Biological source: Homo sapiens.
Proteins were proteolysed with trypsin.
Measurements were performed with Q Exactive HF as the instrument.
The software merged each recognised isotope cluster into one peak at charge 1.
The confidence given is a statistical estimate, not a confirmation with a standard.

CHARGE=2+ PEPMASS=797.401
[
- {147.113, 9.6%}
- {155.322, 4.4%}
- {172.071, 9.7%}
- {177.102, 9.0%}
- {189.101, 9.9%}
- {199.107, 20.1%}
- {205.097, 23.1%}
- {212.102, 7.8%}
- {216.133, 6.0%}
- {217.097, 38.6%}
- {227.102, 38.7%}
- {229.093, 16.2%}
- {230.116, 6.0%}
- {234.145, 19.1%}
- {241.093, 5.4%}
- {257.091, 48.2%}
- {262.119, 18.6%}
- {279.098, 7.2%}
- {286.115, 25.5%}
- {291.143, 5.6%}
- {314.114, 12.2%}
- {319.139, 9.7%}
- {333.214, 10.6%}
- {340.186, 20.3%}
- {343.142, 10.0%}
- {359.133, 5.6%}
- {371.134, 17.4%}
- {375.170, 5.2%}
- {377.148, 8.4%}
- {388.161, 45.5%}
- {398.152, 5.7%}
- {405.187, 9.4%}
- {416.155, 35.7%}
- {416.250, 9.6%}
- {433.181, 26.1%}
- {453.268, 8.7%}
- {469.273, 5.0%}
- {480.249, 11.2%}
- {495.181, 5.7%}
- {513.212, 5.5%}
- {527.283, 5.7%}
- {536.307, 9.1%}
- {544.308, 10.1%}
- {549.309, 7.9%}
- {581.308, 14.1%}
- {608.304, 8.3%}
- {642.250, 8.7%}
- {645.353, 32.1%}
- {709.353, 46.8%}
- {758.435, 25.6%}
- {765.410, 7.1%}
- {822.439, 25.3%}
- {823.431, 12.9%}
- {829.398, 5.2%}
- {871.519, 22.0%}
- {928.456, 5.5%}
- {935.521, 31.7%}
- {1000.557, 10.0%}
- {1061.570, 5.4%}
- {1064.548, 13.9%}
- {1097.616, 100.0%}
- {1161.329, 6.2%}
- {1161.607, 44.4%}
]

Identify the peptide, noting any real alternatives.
{"FGGGNPELLTQM(ox)VSK": 0.99}

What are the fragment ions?
y1+ 147.113, int(GGG) 172.071, a2+ 177.102, b2+ 205.097, y2-H2O+ 216.133, int(GGN) 229.093, y2+ 234.145, b3+ 262.119, int(GGGN) 286.115, a4+ 291.143, b4+ 319.139, y3+ 333.214, int(PEL) 340.186, int(QM(ox)V) 375.170, int(TQM(ox)) 377.148, a5+ 405.187, b5-NH3+ 416.155, y4-CH4SO+ 416.250, b5+ 433.181, int(PELL) 453.268, y4+ 480.249, b6-NH3+ 513.212, y5-CH4SO+ 544.308, y10-CH4SO++ 549.309, y10++ 581.308, y5+ 608.304, b7-NH3+ 642.250, y6-CH4SO+ 645.353, y6+ 709.353, y7-CH4SO+ 758.435, y7+ 822.439, y8-CH4SO+ 871.519, y8+ 935.521, y9+ 1064.548, y10-CH4SO+ 1097.616, y10+ 1161.607